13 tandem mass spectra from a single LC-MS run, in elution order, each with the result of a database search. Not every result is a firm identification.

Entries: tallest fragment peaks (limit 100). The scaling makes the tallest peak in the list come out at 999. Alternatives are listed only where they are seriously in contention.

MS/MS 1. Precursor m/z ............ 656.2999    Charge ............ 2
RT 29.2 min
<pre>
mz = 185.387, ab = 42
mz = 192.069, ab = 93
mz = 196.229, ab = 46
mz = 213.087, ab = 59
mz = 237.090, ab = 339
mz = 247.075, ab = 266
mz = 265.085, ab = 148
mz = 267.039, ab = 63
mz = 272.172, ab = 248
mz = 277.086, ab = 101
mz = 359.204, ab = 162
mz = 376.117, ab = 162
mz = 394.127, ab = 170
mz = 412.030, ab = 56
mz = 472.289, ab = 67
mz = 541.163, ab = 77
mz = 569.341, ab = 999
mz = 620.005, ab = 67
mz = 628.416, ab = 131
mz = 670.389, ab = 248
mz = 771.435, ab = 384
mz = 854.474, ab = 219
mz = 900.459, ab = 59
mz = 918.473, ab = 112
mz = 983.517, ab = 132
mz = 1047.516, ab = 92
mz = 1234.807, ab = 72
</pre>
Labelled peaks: 272.17 -> y2 +PR, 359.20 -> y3 +S, 472.29 -> y4 +L, 569.34 -> y5 +P, 670.39 -> y6 +T, 771.44 -> y7 +T, 918.47 -> y8 +M[Oxidation], 1047.52 -> y9 +E, 265.09 -> b2 +M[Dioxidation]T, 394.13 -> b3 +E, 541.16 -> b4 +M[Oxidation], 854.47 -> y8-CH4SO, 900.46 -> y8-H2O, 983.52 -> y9-CH4SO, 247.08 -> b2-H2O, 376.12 -> b3-H2O, 237.09 -> a2, 277.09 -> EM[Oxidation] internal
ID: M[Dioxidation]TEM[Oxidation]TTPLSPR (good, 90%)

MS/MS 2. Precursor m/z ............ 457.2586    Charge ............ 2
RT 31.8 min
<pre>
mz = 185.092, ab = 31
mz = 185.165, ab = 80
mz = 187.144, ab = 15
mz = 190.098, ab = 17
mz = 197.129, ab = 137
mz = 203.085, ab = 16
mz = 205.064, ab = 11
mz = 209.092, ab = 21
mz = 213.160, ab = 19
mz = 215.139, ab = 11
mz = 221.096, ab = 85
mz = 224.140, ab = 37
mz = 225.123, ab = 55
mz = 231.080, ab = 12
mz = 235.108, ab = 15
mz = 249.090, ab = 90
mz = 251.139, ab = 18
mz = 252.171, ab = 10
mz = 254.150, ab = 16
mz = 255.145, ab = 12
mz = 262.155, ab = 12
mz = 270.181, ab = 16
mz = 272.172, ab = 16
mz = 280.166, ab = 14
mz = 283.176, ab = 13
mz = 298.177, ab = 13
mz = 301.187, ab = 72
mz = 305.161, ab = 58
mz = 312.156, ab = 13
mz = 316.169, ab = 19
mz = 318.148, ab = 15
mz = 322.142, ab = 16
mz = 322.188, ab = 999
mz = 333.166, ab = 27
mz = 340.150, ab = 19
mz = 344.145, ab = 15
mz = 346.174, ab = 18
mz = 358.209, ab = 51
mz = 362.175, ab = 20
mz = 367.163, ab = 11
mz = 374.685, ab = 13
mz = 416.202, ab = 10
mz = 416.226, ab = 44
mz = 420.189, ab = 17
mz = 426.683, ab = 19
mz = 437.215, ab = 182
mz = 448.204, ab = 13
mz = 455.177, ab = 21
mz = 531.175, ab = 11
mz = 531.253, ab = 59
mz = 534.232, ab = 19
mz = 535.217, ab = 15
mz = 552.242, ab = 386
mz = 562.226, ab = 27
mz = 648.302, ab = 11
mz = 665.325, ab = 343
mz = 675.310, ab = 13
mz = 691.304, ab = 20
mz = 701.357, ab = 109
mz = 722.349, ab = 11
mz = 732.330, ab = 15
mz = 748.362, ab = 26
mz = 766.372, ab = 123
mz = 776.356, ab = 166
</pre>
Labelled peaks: 416.23 -> y4, 531.25 -> y5 +D, 701.36 -> y7 +GI, 213.16 -> b2 +VL, 270.18 -> b3 +G, 252.17 -> b3-H2O, 185.17 -> a2
ID: VLGIDPGSR (fair, 75%) / something unlisted (speculative, 25%)

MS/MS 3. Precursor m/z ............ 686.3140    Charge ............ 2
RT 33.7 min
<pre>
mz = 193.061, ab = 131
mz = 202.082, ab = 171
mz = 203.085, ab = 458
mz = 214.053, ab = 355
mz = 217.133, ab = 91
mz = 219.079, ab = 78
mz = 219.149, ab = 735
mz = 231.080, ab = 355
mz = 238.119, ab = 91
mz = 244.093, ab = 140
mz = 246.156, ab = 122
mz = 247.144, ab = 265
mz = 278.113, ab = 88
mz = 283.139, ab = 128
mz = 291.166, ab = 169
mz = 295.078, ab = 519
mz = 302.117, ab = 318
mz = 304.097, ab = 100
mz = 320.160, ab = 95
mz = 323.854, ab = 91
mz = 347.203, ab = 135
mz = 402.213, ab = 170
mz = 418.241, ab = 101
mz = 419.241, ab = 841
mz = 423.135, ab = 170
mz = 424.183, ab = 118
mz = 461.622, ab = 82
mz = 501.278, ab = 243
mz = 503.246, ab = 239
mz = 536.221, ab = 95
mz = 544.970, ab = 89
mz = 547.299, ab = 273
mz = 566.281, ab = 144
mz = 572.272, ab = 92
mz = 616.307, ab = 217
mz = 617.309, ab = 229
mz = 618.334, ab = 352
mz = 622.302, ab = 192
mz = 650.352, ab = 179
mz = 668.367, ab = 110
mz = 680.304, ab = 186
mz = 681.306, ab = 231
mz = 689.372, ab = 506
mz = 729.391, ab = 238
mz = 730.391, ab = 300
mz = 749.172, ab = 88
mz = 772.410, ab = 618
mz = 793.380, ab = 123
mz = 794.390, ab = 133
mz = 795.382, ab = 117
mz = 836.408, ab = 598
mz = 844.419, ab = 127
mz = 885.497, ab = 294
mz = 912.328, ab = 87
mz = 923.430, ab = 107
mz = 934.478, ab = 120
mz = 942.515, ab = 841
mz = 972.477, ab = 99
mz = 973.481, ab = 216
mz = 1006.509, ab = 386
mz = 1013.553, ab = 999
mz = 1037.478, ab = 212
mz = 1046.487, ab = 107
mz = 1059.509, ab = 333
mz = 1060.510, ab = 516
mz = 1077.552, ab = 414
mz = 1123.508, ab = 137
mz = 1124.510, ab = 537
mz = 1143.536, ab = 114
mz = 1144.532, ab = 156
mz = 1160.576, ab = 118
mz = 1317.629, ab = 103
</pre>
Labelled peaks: 419.24 -> y3 +PFR, 547.30 -> y4 +Q, 618.33 -> y5 +A, 689.37 -> y6 +A, 836.41 -> y7 +M[Oxidation], 1006.51 -> y9 +GI, 1077.55 -> y10 +A, 295.08 -> b2 +MM[Dioxidation], 423.14 -> b4 +AG, 536.22 -> b5 +I, 402.21 -> y3-NH3, 772.41 -> y7-CH4SO, 885.50 -> y8-CH4SO, 942.52 -> y9-CH4SO, 1013.55 -> y10-CH4SO
ID: MM[Dioxidation]AGIM[Oxidation]AAQPFR (fair, 65%) / M[Dioxidation]MAGIM[Oxidation]AAQPFR (speculative, 25%)
The fragments leave the site open.

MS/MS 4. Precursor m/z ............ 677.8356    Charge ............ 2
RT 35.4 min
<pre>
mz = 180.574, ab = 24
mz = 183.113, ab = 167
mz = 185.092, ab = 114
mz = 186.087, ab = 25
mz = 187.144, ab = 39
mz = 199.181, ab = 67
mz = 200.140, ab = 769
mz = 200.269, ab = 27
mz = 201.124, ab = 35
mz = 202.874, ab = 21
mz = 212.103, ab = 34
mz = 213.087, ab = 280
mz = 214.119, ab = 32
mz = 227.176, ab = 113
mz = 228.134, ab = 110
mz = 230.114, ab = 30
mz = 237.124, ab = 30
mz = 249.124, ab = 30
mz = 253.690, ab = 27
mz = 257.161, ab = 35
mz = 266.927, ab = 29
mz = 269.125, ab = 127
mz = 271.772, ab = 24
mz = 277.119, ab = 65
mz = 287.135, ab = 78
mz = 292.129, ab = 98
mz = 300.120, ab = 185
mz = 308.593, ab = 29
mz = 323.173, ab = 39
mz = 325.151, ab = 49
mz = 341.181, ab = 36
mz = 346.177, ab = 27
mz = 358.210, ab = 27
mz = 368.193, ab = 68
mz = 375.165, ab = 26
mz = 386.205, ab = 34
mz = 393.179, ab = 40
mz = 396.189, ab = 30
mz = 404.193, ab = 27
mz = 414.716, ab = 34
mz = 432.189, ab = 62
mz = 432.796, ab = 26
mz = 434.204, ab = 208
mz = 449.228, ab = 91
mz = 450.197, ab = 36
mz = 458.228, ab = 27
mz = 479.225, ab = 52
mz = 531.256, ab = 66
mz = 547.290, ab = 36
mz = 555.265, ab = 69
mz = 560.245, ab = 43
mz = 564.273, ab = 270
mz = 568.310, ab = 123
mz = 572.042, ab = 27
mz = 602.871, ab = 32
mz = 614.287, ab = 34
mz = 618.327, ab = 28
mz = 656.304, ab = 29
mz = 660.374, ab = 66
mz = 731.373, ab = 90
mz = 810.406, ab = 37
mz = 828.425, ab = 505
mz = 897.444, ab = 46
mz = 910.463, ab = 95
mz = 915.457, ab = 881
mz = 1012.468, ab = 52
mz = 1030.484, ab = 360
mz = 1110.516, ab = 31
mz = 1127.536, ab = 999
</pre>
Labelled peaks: none made
ID: unassigned

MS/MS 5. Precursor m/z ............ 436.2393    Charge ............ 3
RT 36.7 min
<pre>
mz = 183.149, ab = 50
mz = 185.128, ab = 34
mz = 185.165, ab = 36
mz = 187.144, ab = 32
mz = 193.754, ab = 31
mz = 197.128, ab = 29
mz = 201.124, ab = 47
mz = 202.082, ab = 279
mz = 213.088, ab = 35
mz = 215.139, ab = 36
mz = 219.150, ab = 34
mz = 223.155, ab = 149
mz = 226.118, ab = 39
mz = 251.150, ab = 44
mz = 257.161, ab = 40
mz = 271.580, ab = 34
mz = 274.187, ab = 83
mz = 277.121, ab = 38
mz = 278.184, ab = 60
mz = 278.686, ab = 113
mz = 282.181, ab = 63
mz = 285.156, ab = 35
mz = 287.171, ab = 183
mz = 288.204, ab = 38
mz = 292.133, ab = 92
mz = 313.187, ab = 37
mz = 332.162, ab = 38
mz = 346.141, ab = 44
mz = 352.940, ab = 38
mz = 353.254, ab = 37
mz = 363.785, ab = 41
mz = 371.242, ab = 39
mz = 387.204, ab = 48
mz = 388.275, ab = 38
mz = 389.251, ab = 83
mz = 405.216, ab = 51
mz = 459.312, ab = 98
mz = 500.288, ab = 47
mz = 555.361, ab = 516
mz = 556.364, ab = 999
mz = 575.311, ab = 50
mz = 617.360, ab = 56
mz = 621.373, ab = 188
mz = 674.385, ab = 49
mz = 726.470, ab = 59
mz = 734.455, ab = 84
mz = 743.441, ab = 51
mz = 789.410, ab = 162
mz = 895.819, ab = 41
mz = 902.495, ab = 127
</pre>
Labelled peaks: 288.20 -> y2 +IR, 389.25 -> y3 +T, 617.36 -> y5 +DL, 789.41 -> y7 +GD, 902.50 -> y8 +L, 277.12 -> b2 +IM[Dioxidation], 405.22 -> b3 +K, 371.24 -> y3-H2O, 387.20 -> b3-H2O, 500.29 -> b4-H2O
ID: IM[Dioxidation]KLGDDLTIR (good, 85%) / something unlisted (speculative, 15%)

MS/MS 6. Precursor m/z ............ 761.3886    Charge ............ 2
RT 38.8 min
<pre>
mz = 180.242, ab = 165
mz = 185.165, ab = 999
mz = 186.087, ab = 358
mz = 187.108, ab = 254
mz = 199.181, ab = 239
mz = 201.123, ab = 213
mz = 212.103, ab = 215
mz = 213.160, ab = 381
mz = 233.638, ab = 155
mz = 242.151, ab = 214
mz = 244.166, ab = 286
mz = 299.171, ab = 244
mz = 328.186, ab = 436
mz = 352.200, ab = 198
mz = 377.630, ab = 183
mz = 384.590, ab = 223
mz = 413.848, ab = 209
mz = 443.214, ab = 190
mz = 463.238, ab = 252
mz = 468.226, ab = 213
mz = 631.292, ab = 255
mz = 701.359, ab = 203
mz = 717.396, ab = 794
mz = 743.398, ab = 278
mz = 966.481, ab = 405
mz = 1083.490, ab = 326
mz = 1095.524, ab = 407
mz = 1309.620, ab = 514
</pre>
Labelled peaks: 966.48 -> y8, 1095.52 -> y9 +E, 1309.62 -> y11 +DV, 213.16 -> b2 +IV, 328.19 -> b3 +D, 185.17 -> a2, 443.21 -> VDVE internal
ID: IVDVETEM[Dioxidation]AIIEK (speculative, 35%) / something unlisted (fair, 65%)

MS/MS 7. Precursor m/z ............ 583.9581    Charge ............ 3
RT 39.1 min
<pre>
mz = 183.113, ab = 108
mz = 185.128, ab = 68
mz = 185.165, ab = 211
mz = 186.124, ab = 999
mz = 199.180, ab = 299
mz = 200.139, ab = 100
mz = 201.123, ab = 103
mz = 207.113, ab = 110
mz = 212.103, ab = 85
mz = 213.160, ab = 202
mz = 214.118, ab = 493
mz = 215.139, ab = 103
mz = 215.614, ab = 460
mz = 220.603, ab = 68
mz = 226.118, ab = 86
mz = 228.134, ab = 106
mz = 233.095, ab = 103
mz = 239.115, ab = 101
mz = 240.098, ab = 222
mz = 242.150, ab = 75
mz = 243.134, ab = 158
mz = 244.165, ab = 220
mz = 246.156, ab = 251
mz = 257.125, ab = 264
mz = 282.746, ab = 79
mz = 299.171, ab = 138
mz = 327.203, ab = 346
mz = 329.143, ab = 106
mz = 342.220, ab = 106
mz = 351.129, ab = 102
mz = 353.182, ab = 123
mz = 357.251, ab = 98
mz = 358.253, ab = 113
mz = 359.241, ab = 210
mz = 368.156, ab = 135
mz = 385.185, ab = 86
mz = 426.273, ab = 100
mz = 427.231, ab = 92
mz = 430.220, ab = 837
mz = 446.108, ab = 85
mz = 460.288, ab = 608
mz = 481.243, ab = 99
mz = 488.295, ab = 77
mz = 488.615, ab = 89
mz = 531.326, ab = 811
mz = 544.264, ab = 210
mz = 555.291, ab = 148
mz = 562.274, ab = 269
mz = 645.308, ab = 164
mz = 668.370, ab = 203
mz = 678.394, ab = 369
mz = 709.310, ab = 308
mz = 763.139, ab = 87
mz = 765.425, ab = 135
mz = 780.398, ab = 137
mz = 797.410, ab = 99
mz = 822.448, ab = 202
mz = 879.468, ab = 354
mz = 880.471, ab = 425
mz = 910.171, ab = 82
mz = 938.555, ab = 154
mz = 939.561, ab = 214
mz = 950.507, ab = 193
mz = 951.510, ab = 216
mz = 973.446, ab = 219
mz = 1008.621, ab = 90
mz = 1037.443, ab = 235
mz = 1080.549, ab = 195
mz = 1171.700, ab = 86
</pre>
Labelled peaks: 246.16 -> y2 +AR, 562.27 -> y4 +NW[Oxidation], 709.31 -> y5 +M[Oxidation], 1037.44 -> y8 +DNV, 214.12 -> b2 +NV, 327.20 -> b3 +L, 426.27 -> b4 +V, 430.22 -> y3-H2O, 544.26 -> y4-H2O, 645.31 -> y5-CH4SO, 973.45 -> y8-CH4SO, 186.12 -> a2, 329.14 -> VDN internal
ID: NVLVTSVDNVM[Oxidation]NW[Oxidation]AR (fair, 75%) / something unlisted (speculative, 25%)

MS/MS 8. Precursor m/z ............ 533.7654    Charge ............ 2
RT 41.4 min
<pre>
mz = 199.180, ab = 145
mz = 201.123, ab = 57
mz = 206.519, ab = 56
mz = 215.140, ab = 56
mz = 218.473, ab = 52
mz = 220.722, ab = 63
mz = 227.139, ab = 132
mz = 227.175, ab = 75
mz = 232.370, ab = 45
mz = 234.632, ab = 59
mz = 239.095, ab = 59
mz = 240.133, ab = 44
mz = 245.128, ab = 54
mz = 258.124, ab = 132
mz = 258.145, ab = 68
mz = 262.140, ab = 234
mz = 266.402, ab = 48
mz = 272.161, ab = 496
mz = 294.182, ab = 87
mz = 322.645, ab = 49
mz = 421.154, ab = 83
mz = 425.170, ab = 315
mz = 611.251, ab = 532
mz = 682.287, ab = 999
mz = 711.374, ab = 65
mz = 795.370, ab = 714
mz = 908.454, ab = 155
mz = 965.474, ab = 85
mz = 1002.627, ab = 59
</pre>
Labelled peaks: 262.14 -> y2 +DK, 425.17 -> y3 +M[Dioxidation], 611.25 -> y4 +W, 682.29 -> y5 +A, 795.37 -> y6 +L, 908.45 -> y7 +L, 965.47 -> y8 +G, 272.16 -> b3 +TGL, 199.18 -> LL-CO internal, 227.18 -> LL internal, 258.12 -> AW internal, 421.15 -> AWM[Dioxidation] internal
ID: TGLLAWM[Dioxidation]DK (fair, 80%) / TGLLAW[Dioxidation]MDK (speculative, 5%)
The fragments leave the site open.

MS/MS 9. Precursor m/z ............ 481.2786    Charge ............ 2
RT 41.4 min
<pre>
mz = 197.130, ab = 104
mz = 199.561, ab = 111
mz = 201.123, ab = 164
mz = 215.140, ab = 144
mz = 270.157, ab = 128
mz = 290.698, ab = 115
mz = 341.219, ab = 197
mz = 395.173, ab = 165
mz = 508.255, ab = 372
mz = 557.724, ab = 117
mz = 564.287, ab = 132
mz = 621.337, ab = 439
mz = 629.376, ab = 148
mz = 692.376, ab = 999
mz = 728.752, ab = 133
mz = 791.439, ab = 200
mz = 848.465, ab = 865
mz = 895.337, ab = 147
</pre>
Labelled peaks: 395.17 -> y3 +GM[Dioxidation]R, 508.26 -> y4 +L, 621.34 -> y5 +L, 692.38 -> y6 +A, 791.44 -> y7 +V, 848.47 -> y8 +G, 341.22 -> b4
ID: IGVALLGM[Dioxidation]R (good, 85%) / something unlisted (speculative, 15%)

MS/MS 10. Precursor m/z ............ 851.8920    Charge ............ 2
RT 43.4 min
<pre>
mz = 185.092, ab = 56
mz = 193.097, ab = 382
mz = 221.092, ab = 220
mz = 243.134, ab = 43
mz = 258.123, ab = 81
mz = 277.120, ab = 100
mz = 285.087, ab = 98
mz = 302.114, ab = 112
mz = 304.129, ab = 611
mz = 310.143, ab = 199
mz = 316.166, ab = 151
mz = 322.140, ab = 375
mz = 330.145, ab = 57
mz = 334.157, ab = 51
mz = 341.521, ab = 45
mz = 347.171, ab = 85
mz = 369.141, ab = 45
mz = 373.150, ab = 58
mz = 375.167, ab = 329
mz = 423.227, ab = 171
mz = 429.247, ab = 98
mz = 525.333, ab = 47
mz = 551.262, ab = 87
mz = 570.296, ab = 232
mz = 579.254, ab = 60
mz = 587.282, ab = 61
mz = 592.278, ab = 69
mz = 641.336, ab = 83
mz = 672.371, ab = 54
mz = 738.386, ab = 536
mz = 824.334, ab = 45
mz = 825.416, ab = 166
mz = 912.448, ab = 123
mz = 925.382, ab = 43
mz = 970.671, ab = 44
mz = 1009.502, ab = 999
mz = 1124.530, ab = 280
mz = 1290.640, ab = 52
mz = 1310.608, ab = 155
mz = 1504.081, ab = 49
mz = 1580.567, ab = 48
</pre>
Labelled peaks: 310.14 -> y2 +M[Dioxidation]K, 423.23 -> y3 +L, 570.30 -> y4 +F, 641.34 -> y5 +A, 738.39 -> y6 +P, 825.42 -> y7 +S, 912.45 -> y8 +S, 1009.50 -> y9 +P, 1124.53 -> y10 +D, 1310.61 -> y11 +W, 221.09 -> b2 +GY, 322.14 -> b3 +T, 579.25 -> b5 +AW, 304.13 -> b3-H2O, 375.17 -> b4-H2O, 193.10 -> a2, 551.26 -> a5, 185.09 -> PS internal, 258.12 -> AW internal, 277.12 -> LM[Dioxidation] internal, 302.11 -> WD internal, 316.17 -> PAF internal, 373.15 -> AWD internal, 429.25 -> PAFL internal, 587.28 -> PSSPAF internal, 592.28 -> PAFLM[Dioxidation] internal
ID: GYTAWDPSSPAFLM[Dioxidation]K (good, 90%)

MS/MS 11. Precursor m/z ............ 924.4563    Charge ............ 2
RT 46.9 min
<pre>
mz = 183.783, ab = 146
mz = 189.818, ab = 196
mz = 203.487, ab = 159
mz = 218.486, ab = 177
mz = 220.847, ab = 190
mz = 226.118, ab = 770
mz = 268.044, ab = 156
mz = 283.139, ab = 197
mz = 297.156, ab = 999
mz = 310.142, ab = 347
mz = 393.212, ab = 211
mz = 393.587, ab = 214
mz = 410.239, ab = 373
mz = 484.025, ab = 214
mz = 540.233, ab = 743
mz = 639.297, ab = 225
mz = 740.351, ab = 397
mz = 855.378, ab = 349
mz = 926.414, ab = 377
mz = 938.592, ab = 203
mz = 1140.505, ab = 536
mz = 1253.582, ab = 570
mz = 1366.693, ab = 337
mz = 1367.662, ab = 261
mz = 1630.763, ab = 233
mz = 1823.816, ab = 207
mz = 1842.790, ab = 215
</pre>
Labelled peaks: 310.14 -> y2 +M[Dioxidation]K, 540.23 -> y4 +TE, 639.30 -> y5 +V, 740.35 -> y6 +T, 855.38 -> y7 +D, 926.41 -> y8 +A, 1140.51 -> y10 +DV, 1253.58 -> y11 +I, 1366.69 -> y12 +L, 283.14 -> b3 +NAP, 226.12 -> PQ internal, 297.16 -> APQ internal, 410.24 -> PQAL internal
ID: NAPQALIDVADTVTEM[Dioxidation]K (good, 90%)

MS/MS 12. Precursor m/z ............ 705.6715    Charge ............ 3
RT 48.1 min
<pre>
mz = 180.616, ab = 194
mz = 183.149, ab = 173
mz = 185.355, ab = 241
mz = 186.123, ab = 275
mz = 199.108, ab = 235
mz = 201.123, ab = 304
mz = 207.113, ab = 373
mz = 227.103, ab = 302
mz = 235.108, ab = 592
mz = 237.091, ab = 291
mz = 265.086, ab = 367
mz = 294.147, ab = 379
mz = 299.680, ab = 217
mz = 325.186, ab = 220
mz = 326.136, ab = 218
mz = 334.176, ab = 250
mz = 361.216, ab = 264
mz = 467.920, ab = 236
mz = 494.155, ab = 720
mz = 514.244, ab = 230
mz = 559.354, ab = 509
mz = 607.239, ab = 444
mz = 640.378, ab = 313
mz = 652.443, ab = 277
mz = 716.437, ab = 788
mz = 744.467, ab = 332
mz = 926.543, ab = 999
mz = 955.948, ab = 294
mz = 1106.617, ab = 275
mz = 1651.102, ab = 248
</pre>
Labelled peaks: 294.15 -> y2 +M[Oxidation]K, 716.44 -> y6, 265.09 -> b2 +M[Dioxidation]T, 494.16 -> b4 +ND, 607.24 -> b5 +I, 652.44 -> y6-CH4SO, 237.09 -> a2
ID: M[Dioxidation]TNDIFDISDNTPLVLM[Oxidation]K (tentative, 40%) / something unlisted (tentative, 60%)

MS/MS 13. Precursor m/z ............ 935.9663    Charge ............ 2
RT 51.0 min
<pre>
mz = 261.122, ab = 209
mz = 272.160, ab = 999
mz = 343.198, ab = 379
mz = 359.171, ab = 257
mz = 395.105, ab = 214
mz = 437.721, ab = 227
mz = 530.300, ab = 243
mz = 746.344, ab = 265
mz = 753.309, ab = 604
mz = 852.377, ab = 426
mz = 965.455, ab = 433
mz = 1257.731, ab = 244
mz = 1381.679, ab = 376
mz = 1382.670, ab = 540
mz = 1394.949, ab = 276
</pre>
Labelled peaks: 753.31 -> y6, 852.38 -> y7 +V, 965.46 -> y8 +I, 1381.68 -> y12, 272.16 -> b3 +SAL, 343.20 -> b4 +A, 530.30 -> PFTAI internal, 1382.67 -> y12 isotope
ID: SALAFPFTAIVGQEEM[Dioxidation]K (speculative, 35%) / something unlisted (fair, 65%)

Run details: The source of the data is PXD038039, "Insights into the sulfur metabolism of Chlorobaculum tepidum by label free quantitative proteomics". The sample was sourced from Chlorobaculum tepidum TLS. Sample conditions: material: extracellular sulfur globules; time: 20 hours post incubation. Protease used: trypsin. Acquired with HCD fragmentation.